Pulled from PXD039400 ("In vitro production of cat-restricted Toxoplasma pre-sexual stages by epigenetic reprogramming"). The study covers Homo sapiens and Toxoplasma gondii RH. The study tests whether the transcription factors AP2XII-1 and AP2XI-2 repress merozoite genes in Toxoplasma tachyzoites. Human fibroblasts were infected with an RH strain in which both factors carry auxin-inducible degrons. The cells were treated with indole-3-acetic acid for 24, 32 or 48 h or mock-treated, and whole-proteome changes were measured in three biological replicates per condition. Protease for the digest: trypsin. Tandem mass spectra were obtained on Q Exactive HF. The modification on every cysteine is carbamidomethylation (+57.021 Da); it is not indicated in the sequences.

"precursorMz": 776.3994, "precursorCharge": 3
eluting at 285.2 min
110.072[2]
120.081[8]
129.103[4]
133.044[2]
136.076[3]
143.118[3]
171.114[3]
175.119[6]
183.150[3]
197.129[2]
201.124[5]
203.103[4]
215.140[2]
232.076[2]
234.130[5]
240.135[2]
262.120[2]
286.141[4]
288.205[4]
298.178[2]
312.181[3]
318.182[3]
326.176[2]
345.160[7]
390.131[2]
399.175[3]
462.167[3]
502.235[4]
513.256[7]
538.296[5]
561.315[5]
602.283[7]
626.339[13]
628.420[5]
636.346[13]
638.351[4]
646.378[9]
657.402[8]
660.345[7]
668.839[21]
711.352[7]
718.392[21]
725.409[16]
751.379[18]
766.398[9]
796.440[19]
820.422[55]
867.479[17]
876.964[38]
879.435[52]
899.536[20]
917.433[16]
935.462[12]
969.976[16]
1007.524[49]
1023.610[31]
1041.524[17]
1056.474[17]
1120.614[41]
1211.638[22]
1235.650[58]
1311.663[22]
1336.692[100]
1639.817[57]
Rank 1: TECALLGFVTDLKQDYQAVR
ID confidence: 99%
Elemental formula: C102H163N27O33S
Explained intensity: 62%
Bond coverage: 12 of 19
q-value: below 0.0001
Measured neutral mass: 2326.176 Da
Residues whose order the peaks leave open: T1-A4, G7-F8, Y16-V19
Interpreted peaks:
  120.081 Imm-F
  133.044 Imm-C(cam)
  136.076 Imm-Y
  143.118 internal LG-CO
  171.114 internal LG
  175.119 y1
  201.124 internal VT
  203.103 a2
  232.076 internal CA
  318.182 internal LGF
  345.160 internal CAL
  462.167 b4
  636.346 y5
  660.345 y11-NH3(2+)
  668.839 y11(2+)
  718.392 y12(2+)
  751.379 y6
  820.422 y14(2+)
  876.964 y15(2+)
  879.435 y7
  1007.524 y8
  1120.614 y9
  1235.650 y10
  1336.692 y11
  1639.817 y14